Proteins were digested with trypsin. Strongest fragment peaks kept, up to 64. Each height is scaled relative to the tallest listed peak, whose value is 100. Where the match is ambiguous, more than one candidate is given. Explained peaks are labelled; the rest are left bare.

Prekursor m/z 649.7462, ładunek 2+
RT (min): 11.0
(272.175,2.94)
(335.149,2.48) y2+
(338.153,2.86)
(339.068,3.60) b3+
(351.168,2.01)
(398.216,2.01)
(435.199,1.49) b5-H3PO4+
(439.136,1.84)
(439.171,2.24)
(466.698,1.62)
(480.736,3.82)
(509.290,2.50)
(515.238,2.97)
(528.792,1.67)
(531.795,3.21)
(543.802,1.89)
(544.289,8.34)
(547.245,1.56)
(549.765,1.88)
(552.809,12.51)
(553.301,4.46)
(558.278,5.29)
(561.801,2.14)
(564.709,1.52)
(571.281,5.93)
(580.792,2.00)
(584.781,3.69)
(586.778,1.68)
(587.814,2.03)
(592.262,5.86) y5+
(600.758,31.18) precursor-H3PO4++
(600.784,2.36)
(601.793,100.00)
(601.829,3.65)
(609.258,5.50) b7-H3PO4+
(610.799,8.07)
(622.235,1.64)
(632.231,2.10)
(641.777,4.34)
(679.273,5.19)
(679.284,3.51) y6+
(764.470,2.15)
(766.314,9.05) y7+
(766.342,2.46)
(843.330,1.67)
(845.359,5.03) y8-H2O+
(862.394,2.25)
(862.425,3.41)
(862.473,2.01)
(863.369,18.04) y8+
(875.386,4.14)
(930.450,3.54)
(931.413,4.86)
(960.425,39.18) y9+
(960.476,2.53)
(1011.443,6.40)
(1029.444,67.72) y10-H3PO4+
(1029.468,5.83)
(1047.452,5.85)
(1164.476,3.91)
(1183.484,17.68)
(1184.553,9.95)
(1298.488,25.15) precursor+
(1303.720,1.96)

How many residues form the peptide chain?
It contains 12 residues.

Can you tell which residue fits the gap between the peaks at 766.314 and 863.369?
The gap is 97.055, which matches proline (P), residue mass 97.053.

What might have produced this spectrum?
GNS[Phospho]PPSSGEAC[Carbamidomethyl]R 99%

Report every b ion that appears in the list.
b3.

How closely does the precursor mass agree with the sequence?
The mass error is +1.6 ppm, as the calculated m/z is 649.7452.